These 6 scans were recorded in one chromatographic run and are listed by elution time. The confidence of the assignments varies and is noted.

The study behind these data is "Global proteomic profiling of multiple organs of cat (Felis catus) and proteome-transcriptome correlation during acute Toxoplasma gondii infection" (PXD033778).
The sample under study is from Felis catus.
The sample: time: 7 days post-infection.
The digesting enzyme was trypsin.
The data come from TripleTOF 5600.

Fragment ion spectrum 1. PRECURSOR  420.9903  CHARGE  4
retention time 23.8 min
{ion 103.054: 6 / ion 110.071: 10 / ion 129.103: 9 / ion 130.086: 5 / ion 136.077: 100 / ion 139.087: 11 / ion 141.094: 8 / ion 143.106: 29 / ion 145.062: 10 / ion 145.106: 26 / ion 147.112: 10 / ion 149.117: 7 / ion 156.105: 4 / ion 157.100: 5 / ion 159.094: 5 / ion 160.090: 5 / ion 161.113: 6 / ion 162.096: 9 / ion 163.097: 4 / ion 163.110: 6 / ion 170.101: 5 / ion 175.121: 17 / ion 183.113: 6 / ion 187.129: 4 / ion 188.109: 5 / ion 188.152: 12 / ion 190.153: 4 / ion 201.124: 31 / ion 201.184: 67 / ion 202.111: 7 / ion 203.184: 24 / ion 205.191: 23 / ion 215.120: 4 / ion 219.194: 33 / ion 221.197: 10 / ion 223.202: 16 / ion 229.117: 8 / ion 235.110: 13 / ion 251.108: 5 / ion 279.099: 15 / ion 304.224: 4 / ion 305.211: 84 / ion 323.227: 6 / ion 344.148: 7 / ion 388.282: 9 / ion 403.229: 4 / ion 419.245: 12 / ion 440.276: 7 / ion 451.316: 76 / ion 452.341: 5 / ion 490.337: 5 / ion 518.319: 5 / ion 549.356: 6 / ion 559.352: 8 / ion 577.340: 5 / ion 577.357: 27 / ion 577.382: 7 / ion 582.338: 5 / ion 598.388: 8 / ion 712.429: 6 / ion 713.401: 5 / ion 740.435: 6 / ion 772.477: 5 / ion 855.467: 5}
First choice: not identified
Neutral mass: 1679.932 Da

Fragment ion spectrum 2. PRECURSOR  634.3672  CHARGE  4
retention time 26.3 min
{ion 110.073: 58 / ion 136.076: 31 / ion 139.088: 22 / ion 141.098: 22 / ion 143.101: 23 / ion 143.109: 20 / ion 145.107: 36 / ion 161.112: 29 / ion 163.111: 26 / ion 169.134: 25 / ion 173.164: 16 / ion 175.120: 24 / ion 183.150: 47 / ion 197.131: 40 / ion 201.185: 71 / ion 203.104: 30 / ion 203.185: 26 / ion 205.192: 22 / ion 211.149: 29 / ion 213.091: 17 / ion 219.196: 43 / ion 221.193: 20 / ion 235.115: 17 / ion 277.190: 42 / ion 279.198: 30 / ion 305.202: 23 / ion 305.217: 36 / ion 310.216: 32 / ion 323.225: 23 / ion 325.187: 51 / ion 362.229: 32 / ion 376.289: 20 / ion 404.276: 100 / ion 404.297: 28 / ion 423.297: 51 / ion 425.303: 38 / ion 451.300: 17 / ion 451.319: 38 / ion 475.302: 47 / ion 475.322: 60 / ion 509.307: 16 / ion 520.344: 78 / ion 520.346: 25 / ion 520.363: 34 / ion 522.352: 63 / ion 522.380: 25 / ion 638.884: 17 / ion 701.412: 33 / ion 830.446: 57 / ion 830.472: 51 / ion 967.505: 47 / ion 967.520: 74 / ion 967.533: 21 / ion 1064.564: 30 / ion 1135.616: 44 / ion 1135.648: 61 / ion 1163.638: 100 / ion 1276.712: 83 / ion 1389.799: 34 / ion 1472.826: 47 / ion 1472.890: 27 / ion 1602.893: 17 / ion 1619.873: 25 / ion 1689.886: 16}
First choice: not identified
Neutral mass: 2533.440 Da

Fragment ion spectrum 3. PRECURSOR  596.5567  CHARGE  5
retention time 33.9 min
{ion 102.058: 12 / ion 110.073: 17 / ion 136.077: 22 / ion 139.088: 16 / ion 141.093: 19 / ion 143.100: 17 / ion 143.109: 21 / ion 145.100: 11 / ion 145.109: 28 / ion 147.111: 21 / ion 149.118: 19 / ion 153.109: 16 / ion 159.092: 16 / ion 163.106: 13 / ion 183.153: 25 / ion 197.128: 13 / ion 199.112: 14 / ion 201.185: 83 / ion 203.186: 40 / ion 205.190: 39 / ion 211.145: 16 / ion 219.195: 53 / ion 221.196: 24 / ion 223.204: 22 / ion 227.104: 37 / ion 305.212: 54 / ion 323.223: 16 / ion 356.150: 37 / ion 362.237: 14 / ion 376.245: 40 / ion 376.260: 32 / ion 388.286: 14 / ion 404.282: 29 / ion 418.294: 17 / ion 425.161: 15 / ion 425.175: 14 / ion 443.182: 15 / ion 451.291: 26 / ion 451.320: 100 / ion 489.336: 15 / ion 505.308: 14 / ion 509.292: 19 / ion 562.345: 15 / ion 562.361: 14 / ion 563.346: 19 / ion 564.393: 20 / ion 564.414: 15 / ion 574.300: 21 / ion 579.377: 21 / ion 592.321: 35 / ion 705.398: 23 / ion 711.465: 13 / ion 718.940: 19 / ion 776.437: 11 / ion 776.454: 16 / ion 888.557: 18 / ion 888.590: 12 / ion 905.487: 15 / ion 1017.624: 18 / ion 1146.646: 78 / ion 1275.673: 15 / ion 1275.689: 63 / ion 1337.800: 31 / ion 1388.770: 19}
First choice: [iTRAQ8plex]-AESLAEK[iTRAQ8plex]VPEESVLPLVQK[iTRAQ8plex]
P(correct): 98%
Calculated mass: 2977.7468 Da
Share of listed intensity explained: 24%
Taxon: Felis catus
Neutral mass: 2977.747 Da
Assignments: y1 = 451.320, y2 = 579.377, y5 = 888.590, b1 = 376.245, b3 = 592.321, b4 = 705.398, b5 = 776.437, b6 = 905.487, b7 = 1337.800, b8++ = 718.940, y2-NH3 = 562.345, cleaved tag = 305.212

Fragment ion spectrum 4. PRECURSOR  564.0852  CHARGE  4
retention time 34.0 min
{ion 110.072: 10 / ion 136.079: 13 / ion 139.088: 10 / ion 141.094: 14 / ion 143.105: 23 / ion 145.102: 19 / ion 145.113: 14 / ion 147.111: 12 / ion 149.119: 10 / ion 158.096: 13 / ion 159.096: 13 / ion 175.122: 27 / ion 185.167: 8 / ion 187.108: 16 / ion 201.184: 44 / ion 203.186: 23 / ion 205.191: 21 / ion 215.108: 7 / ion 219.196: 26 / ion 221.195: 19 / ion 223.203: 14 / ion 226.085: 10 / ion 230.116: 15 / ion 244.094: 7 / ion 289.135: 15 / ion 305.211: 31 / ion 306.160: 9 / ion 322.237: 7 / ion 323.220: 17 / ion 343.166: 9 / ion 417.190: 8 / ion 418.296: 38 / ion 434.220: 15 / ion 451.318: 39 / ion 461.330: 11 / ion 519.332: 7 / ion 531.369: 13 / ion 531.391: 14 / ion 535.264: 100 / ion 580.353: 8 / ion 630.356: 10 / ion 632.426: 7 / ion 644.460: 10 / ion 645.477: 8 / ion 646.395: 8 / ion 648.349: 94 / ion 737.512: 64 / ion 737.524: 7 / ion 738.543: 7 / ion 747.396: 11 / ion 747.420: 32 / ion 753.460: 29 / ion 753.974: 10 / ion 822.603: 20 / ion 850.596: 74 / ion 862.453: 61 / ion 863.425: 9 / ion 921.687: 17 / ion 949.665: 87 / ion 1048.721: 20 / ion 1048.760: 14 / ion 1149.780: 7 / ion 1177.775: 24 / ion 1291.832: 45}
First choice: unassigned
Neutral mass: 2252.312 Da
Several fragments fit a peptide of similar m/z: [iTRAQ8plex]-K[iTRAQ8plex]LVVENVDVLTQMR (4+), giving y2 = 306.160, y3 = 434.220, y4 = 535.264, y5 = 648.349, y6 = 747.420, b2 = 850.596, b3 = 949.665, b5 = 1177.775

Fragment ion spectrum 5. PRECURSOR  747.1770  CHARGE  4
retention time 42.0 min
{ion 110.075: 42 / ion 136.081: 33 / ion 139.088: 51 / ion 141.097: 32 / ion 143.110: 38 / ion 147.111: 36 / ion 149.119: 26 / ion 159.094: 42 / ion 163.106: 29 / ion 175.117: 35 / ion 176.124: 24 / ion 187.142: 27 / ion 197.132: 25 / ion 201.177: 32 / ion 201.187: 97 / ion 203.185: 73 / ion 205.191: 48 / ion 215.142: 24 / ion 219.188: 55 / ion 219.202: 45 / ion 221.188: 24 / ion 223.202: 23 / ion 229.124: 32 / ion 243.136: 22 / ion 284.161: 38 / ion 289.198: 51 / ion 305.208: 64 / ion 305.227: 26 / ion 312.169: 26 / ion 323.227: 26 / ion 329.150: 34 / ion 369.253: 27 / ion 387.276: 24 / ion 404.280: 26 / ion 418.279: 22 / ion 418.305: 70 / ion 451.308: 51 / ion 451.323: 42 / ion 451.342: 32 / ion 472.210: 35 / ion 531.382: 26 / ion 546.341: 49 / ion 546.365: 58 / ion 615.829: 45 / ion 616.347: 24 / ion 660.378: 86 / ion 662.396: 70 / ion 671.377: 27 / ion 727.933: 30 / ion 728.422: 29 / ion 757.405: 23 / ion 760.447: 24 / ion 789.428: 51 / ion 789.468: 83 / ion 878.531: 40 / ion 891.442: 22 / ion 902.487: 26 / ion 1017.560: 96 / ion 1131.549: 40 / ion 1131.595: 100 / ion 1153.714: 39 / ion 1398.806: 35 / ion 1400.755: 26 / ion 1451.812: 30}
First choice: [iTRAQ8plex]-LQNELDNVSTLLEEAEK[iTRAQ8plex]K[iTRAQ8plex]
P(correct): 80%
Neutral mass: 2984.679 Da
Assignments: y1 = 451.323, y7++ = 727.933, y10++ = 878.531, b1 = 418.305, b2 = 546.365, b4 = 789.428, b6 = 1017.560, b7 = 1131.595, y6-H2O++ = 662.396, b10-H2O = 1400.755

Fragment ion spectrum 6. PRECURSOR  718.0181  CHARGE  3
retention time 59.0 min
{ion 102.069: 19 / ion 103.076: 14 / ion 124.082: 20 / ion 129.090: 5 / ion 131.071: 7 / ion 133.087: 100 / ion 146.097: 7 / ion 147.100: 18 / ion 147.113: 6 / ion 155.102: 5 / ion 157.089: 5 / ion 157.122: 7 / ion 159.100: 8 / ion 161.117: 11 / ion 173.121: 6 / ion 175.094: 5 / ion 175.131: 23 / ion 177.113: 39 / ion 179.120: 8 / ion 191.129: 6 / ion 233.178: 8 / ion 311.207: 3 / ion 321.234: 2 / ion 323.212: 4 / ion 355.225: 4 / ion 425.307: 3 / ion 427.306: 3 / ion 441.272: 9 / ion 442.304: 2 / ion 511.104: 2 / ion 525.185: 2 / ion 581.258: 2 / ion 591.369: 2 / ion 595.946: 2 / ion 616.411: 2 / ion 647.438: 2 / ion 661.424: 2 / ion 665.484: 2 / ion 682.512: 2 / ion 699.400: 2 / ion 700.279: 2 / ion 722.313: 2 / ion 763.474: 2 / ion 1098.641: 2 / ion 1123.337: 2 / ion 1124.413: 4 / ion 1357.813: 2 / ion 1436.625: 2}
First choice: not identified
Neutral mass: 2151.032 Da